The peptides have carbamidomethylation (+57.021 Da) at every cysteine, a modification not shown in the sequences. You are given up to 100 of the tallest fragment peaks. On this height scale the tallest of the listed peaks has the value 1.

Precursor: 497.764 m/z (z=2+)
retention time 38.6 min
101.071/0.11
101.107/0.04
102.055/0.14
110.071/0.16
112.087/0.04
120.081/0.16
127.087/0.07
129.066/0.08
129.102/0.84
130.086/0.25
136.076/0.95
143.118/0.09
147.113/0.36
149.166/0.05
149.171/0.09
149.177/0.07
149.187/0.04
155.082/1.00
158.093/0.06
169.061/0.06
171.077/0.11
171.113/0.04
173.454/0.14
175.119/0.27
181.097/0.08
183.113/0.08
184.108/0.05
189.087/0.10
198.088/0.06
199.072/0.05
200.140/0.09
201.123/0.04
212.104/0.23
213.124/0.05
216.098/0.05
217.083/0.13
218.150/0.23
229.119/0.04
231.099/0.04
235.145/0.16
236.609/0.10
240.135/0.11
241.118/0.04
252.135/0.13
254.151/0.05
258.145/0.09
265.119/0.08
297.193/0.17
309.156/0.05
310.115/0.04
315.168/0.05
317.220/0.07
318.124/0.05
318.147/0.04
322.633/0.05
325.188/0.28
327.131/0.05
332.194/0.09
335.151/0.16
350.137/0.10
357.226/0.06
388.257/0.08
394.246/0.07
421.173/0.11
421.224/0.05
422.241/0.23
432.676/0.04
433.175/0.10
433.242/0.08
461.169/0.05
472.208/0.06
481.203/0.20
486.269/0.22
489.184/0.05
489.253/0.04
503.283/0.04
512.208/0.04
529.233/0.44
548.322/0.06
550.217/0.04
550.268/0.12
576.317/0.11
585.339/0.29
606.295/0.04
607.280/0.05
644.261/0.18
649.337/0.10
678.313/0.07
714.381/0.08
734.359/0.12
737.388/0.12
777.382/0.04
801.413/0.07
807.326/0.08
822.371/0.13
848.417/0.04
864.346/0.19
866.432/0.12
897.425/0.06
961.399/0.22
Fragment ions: a1 at 101.107, imm E at 102.055, imm F at 120.081, y1-18 at 129.102, y1-17 at 130.086, y1 at 147.113, y2-18 at 200.140, y2-17 at 201.123, y2 at 218.150, b2-18 at 240.135, b2-17 at 241.118, b2 at 258.145, y3 at 317.220, y4 at 388.257, parent-17(2+) at 489.253, y5 at 503.283, b5 at 607.280, b6 at 678.313, y7 at 737.388, b7 at 777.382, b8 at 848.417, y8 at 866.432
Interpretation: KESFDAVAK (confidence 99%)
Modifications: none | Elemental formula: C44H71N11O15 | Bonds covered: 7 of 8 | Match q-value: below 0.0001 | Protein: Oligopeptidase F (pepF, D5REC7) | Protein positions: 573-581 | Order taken from the database: S3-F4

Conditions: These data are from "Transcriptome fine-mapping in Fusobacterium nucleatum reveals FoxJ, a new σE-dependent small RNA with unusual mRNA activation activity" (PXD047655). Derived from Fusobacterium nucleatum subsp. nucleatum ATCC 23726. Sample details: strain: ATCC 23726; material: cells; genome: NZ_CP028109.1. enzyme=trypsin. Spectra were recorded on Orbitrap Fusion using HCD fragmentation.